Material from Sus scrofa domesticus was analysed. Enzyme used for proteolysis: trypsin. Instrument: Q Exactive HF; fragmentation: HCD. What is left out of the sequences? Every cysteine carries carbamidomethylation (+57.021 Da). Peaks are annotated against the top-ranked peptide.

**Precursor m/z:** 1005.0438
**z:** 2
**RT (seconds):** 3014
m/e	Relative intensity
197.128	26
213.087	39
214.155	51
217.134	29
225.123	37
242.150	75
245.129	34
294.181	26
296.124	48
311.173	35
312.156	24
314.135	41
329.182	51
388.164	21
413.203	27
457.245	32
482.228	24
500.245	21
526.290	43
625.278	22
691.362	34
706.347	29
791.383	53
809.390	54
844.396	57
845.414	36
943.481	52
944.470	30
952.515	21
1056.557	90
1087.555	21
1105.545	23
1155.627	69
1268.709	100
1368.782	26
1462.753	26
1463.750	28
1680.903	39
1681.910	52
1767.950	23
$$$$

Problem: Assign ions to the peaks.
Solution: 294.181 = y2 +FK | 457.245 = y3 +Y | 844.396 = y6 +NCI | 943.481 = y7 +V | 1056.557 = y8 +L | 1155.627 = y9 +V | 1268.709 = y10 +L | 1680.903 = y14 | 1767.950 = y15 +S | 242.150 = b2 +QL | 329.182 = b3 +S | 225.123 = b2-NH3 | 311.173 = b3-H2O | 312.156 = b3-NH3 | 625.278 = b6-NH3 | 214.155 = a2 | 213.087 = internal PD | 296.124 = internal PDT-H2O | 314.135 = internal PDT | 388.164 = internal NCI | 413.203 = internal LSPD | 526.290 = internal PDTVL | 1681.910 = y14 13C

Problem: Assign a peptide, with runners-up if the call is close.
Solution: QLSPDTVLVLVNCIYFK
Match confidence: very strong

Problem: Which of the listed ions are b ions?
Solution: b2 and b3.

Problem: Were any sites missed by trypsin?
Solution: No missed cleavages.

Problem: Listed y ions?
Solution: y2, y3, y6, y7, y8, y9, y10, y14 and y15.

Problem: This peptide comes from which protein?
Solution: Serpin domain-containing protein (A0A8D0PGG6), residues 241 to 257; it is shared, with other genes numbering 24.